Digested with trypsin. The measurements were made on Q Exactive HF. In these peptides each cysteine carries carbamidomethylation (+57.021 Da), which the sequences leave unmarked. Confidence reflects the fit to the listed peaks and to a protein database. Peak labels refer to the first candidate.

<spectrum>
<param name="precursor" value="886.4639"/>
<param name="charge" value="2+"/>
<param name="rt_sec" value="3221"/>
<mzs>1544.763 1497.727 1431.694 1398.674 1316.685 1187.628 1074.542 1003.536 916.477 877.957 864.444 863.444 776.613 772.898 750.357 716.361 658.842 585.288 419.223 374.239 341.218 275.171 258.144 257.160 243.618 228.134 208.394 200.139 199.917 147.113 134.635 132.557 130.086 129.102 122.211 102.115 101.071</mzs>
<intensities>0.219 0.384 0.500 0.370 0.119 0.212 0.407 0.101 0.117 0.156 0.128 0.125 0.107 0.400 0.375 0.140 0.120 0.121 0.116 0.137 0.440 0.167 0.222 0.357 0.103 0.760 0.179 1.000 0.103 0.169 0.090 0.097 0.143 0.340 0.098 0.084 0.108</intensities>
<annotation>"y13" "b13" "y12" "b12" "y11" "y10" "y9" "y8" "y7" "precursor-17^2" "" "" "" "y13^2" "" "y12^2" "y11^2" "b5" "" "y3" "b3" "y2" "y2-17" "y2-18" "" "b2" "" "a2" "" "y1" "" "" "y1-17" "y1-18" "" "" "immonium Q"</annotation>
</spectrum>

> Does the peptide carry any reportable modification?
No modifications to list.

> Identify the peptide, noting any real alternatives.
{"NLLDEIASREQEVQK": "confident, 99%"}

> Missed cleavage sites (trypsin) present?
1: after R9.